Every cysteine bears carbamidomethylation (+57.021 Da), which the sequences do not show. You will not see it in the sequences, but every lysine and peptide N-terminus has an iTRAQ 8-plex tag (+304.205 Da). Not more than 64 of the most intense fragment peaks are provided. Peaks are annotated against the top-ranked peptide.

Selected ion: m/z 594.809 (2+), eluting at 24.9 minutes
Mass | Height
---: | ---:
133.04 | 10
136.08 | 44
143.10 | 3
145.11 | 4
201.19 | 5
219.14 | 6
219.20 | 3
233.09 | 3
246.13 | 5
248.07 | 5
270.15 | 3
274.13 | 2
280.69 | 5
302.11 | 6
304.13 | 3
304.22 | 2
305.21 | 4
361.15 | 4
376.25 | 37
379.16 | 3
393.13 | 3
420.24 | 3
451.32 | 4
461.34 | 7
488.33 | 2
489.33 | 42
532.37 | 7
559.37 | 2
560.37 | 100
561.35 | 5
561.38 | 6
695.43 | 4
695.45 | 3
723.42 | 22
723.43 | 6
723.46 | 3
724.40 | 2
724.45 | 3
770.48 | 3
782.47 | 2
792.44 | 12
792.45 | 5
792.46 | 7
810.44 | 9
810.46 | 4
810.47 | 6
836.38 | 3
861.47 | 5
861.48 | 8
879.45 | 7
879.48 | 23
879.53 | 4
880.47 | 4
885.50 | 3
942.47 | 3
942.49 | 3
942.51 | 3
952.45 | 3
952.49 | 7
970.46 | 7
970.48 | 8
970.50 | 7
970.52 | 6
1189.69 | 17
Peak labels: 133.04 is imm(C(cam)), 136.08 is imm(Y), 248.07 is int SC, 305.21 is cleaved tag, 361.15 is y3-18, 376.25 is b1, 379.16 is y3, 461.34 is a2, 489.33 is b2, 532.37 is a3, 560.37 is b3, 723.43 is b4, 792.45 is b5-18, 810.46 is b5, 942.49 is a6, 952.49 is b6-18, 970.50 is b6
Match: ALAYSCLS [highly likely, 95%]
Modified residues: only the fixed ones
Theoretical neutral mass: 1187.6163 Da
Intensity explained: 54%
Bond coverage: 6 of 7
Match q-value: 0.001
Neutral mass: 1187.603 Da

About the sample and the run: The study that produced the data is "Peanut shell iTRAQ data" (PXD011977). Biological source: Arachis hypogaea. Conditions of this sample: run type: fraction series; material: shell; extract: high-pH reversed-phase peptide fraction; itraq channels: mixed treatment conditions. Enzyme used for proteolysis: trypsin. MS instrument: TripleTOF 5600.